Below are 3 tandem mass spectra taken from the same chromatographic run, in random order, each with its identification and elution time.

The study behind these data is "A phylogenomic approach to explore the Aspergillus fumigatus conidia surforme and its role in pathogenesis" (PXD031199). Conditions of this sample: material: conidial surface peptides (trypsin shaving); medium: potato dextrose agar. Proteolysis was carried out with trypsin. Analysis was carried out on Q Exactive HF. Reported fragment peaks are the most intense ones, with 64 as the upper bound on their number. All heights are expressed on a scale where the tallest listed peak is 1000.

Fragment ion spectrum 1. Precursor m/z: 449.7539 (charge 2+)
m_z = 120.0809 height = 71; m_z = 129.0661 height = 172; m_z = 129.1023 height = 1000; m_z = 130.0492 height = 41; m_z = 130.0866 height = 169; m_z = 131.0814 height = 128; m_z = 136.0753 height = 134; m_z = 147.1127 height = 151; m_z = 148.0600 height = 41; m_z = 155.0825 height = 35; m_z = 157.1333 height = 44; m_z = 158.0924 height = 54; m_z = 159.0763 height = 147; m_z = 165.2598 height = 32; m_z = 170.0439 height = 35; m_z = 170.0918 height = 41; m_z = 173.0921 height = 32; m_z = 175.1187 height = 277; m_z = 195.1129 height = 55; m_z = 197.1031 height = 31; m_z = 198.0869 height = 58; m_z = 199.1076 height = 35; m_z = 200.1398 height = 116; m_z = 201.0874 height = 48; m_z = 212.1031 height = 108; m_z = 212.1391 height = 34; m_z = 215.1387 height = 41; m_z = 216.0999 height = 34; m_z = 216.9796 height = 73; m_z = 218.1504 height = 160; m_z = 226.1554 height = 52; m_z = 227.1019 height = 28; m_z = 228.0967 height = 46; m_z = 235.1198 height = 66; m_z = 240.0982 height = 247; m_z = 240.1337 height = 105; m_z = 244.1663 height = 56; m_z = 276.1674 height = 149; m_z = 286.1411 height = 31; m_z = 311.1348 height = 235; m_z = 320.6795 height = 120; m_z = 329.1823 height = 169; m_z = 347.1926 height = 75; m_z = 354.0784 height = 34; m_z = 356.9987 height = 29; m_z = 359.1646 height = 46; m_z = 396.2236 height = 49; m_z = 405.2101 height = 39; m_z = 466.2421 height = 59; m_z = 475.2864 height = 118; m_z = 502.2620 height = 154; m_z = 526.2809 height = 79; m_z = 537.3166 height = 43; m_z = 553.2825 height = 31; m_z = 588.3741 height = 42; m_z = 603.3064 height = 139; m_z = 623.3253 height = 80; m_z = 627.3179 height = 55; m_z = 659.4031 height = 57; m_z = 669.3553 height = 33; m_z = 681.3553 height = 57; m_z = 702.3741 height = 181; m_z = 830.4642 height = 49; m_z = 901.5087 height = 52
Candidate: [Gln->pyro-Glu]-QQAIKEAK
Posterior probability: 99%
Next best: none
Peak annotations: 129.1023 y1-H2O, 240.0982 b2, 311.1348 b3, 130.0866 y1-NH3, 329.1823 y3-H2O, 218.1504 y2, 147.1127 y1, 475.2864 y4, 200.1398 y2-H2O, 212.1031 a2, 347.1926 y3, 681.3553 b6, 659.4031 y6, 588.3741 y5
Looks chimeric with: TGSAEAKVTPETR (3+), giving 159.0763 b2, 175.1187 y1, 276.1674 y2, 405.2101 y3, 502.2620 y4, 603.3064 y5, 702.3741 y6, 901.5087 y8
Retention time: 22.4 min

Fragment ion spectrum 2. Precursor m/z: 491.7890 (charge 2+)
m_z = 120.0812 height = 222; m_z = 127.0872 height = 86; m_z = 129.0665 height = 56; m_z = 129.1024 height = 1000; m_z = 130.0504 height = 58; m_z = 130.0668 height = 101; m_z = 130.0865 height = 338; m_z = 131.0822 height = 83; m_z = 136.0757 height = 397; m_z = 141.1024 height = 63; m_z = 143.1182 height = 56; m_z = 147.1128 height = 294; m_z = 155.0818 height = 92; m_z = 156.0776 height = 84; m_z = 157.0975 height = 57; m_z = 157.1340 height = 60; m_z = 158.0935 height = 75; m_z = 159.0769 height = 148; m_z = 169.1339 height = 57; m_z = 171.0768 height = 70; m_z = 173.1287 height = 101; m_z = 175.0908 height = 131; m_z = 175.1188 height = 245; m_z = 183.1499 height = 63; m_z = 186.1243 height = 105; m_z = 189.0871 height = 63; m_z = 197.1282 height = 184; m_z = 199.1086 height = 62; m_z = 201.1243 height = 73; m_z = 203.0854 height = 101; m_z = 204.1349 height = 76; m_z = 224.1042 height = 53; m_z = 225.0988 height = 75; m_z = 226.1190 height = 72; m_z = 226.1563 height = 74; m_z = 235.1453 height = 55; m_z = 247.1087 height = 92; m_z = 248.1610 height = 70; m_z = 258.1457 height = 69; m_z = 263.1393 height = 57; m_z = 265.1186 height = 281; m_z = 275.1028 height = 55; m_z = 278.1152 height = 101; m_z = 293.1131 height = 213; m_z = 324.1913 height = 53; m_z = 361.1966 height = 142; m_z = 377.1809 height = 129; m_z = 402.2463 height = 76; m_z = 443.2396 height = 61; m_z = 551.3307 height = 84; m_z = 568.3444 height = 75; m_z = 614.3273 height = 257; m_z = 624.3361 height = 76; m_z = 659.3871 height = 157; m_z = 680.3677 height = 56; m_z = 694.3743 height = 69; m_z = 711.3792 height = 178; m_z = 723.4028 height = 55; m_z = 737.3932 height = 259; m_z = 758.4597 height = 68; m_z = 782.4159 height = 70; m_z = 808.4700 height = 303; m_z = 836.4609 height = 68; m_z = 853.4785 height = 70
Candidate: [Gln->pyro-Glu]-QIVAREGVK
Posterior probability: 99%
Next best: none
Peak annotations: 129.1024 y1-H2O, 130.0865 y1-NH3, 808.4700 a8, 147.1128 y1, 737.3932 b7, 197.1282 a2, 659.3871 y6, 551.3307 b5, 836.4609 b8, 758.4597 y7, 680.3677 b6, 324.1913 b3
Retention time: 34.0 min

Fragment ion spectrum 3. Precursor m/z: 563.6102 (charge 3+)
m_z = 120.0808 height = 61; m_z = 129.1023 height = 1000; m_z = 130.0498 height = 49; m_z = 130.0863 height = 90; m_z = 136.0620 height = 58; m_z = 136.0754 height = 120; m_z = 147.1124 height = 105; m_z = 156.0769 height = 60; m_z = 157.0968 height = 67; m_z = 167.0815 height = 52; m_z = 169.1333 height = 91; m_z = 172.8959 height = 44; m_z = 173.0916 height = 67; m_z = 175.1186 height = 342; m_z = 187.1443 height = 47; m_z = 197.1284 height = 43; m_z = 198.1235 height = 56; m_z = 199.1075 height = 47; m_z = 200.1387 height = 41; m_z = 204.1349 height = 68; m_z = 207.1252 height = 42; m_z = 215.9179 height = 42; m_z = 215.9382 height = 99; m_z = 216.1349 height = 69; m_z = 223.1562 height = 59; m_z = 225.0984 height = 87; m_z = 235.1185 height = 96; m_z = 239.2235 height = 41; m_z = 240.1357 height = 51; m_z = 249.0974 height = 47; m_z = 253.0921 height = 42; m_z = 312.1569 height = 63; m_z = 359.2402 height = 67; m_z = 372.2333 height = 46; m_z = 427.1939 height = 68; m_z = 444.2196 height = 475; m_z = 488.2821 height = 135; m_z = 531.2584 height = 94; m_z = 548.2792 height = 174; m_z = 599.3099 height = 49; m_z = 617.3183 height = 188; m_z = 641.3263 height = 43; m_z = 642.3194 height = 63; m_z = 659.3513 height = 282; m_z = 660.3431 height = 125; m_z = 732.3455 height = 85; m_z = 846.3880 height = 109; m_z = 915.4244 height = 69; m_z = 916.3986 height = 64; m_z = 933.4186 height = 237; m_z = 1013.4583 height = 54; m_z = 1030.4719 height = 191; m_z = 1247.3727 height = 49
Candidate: RTADSKPSNDEELAR
Posterior probability: 99%
Next best: none
Peak annotations: 444.2196 b4, 175.1186 y1, 659.3513 b6, 933.4186 y8, 1030.4719 y9, 617.3183 y5, 488.2821 y4, 846.3880 y7, 531.2584 b5, 732.3455 y6, 216.1349 int SK, 915.4244 y8-H2O, 427.1939 b4-NH3, 359.2402 y3, 173.0916 int TA, 916.3986 y8-NH3, 642.3194 b6-NH3, 198.1235 int SK-H2O, 1013.4583 y9-NH3, 599.3099 y5-H2O, 641.3263 b6-H2O
Retention time: 23.1 min